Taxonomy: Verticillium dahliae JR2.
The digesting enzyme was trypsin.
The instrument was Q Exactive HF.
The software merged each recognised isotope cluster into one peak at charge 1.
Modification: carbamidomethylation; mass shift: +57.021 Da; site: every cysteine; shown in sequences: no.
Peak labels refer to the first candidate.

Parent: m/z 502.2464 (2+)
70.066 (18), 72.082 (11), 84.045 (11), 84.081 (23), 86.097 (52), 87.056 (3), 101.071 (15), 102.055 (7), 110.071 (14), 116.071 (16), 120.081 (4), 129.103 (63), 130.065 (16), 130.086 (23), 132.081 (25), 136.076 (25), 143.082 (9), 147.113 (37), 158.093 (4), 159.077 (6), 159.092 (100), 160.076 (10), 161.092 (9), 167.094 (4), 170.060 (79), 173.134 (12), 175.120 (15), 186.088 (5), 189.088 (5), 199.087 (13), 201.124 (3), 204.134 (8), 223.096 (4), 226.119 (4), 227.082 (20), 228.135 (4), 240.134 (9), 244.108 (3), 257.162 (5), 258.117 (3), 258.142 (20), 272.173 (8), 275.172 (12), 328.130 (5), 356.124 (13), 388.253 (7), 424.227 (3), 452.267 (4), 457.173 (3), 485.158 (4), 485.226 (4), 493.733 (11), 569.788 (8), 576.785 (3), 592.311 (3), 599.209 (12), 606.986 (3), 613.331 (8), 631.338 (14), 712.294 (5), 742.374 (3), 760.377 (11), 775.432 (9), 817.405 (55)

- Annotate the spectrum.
  147.113 [y1 +K] | 275.172 [y2 +Q] | 388.253 [y3 +L] | 631.338 [y5 +EN] | 760.377 [y6 +E] | 817.405 [y7 +G] | 244.108 [b2 +WG] | 129.103 [y1-H2O] | 130.086 [y1-NH3] | 257.162 [y2-H2O] | 258.142 [y2-NH3] | 613.331 [y5-H2O] | 742.374 [y6-H2O] | 599.209 [b5-NH3] | 712.294 [b6-NH3] | 493.733 [precursor-NH3²⁺] | 228.135 [internal NL] | 84.045 [imm E-H2O] | 84.081 [imm K-NH3] | 86.097 [imm L/I] | 87.056 [imm N] | 101.071 [imm Q] | 102.055 [imm E] | 159.092 [imm W]

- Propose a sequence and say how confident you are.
  WGEENLQK (99%)

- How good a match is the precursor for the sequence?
  The error is +1.2 ppm, given a calculated m/z of 502.2458.

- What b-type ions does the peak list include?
  b2.

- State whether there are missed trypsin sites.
  None were missed.

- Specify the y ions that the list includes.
  y1, y2, y3, y5, y6 and y7.